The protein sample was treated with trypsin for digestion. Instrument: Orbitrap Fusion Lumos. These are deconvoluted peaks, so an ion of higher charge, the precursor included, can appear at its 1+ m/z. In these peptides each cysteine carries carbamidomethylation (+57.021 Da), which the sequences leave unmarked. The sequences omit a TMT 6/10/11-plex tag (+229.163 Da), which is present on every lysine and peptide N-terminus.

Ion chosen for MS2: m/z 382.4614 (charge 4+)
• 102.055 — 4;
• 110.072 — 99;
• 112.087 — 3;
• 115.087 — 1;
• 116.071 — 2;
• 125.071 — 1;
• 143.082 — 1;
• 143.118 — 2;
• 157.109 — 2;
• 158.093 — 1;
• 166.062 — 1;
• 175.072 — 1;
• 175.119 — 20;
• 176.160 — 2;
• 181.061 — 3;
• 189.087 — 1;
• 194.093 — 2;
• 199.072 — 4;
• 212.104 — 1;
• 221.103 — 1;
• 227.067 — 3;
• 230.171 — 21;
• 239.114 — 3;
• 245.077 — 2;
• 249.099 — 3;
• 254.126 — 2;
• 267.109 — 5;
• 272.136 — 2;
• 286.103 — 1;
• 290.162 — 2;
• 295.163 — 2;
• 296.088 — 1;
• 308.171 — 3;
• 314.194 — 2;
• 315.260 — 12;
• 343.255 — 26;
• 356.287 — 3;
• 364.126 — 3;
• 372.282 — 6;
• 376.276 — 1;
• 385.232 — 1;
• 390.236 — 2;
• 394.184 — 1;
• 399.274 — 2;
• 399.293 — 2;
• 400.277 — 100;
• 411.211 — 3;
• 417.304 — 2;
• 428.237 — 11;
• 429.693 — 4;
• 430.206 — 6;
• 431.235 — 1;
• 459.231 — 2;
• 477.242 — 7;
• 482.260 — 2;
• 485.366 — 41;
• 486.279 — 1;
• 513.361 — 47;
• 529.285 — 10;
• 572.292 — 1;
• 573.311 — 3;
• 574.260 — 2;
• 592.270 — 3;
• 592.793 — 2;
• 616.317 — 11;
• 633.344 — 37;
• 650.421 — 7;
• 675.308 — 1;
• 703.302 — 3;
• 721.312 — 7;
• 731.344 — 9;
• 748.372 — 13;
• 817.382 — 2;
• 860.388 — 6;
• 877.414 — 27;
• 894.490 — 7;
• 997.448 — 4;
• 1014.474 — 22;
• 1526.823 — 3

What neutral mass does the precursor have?
Applying (m/z − 1.00728) × 4 yields 1525.816 Da.

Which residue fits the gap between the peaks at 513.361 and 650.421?
The observed gap, 137.060, agrees with the residue mass of histidine (H), 137.059.

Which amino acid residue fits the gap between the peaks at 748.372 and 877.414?
The peaks are 129.042 apart, matching glutamate (E) with residue mass 129.043.

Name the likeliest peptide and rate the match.
LGIHEDSTNRR
Match confidence: almost certain, 99%

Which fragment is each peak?
400.277 -> b2, 110.072 -> imm(H), 513.361 -> b3, 485.366 -> a3, 633.344 -> y5, 877.414 -> y7, 343.255 -> b1, 1014.474 -> y8, 230.171 -> whole tag, 175.119 -> y1, 748.372 -> y6, 315.260 -> a1, 428.237 -> y3-NH3, 616.317 -> y5-NH3, 529.285 -> y4-NH3, 731.344 -> y6-NH3, 650.421 -> b4, 894.490 -> b6, 430.206 -> y7-H2O 2+, 860.388 -> y7-NH3, 372.282 -> a2, 267.109 -> HE internal, 102.055 -> imm(E), 997.448 -> y8-NH3, 308.171 -> y5-H2O 2+, 239.114 -> HE-CO internal, 112.087 -> imm(R-NH3), 227.067 -> ED-H2O internal, 249.099 -> HE-H2O internal, 1526.823 -> p, 592.793 -> y10 2+, 314.194 -> y2-NH3, 459.231 -> STNR internal, 390.236 -> b5 2+, 482.260 -> b7-H2O 2+, 157.109 -> y1-H2O, 245.077 -> ED internal, 158.093 -> y1-NH3, 189.087 -> ST internal

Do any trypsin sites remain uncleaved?
Yes, 1: after R10.

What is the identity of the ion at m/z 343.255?
m/z 343.255 is due to b1, that is, the first residue (L), charge 1+.

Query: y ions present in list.
y1, y5, y6, y7, y8 and y10.

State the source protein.
Heat shock protein HSP 90-beta (Hsp90ab1, P11499), residues 439 to 449.